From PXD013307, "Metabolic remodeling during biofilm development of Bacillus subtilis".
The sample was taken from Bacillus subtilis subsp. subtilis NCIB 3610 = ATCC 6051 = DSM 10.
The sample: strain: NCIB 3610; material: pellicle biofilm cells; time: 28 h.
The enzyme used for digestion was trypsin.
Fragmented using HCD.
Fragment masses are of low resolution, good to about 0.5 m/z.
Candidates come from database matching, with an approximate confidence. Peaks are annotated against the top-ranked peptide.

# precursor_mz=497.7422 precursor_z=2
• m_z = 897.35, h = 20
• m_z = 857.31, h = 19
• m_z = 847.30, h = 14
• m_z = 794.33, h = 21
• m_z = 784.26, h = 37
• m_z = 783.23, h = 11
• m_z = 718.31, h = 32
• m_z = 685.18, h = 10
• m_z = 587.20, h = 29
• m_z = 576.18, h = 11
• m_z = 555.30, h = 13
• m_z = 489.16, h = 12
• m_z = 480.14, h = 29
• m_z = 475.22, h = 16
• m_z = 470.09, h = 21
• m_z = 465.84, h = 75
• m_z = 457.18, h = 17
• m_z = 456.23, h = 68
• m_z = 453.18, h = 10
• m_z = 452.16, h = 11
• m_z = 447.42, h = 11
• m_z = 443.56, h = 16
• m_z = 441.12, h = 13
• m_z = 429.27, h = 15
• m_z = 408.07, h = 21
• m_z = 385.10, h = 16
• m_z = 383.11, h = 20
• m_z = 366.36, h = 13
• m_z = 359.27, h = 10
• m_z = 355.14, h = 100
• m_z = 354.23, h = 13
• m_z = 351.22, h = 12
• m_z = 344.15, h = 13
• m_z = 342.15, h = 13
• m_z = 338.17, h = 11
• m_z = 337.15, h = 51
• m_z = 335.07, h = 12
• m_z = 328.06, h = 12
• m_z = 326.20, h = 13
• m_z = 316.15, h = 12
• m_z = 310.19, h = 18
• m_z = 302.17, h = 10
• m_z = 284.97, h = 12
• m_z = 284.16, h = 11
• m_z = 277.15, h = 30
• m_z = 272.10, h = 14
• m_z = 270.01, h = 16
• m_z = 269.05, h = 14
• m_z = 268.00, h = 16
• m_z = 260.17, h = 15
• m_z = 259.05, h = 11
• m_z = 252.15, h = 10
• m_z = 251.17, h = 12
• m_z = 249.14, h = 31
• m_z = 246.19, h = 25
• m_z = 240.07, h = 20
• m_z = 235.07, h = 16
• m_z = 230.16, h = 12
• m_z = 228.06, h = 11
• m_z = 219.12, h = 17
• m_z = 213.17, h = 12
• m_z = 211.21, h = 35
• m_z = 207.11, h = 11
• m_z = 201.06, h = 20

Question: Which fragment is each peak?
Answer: 246.19 y2+ +VK, 359.27 y3+ +L, 456.23 y4+ +P, 587.20 y5+ +M, 718.31 y6+ +M, 847.30 y7+ +E, 277.15 b2+ +M[Oxidation]E, 408.07 b3+ +M, 342.15 y3-NH3+, 259.05 b2-H2O+, 249.14 a2+, 457.18 y4+ isotope

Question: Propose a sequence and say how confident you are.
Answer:
1. M[Oxidation]EMMPLVK, probability 0.99

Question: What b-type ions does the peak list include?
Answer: b2 and b3.

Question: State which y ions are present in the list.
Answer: y2, y3, y4, y5, y6 and y7.

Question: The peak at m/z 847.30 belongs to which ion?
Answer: Peak at m/z 847.30, assigned y7+: the last 7 residues (EMMPLVK), charge 1+.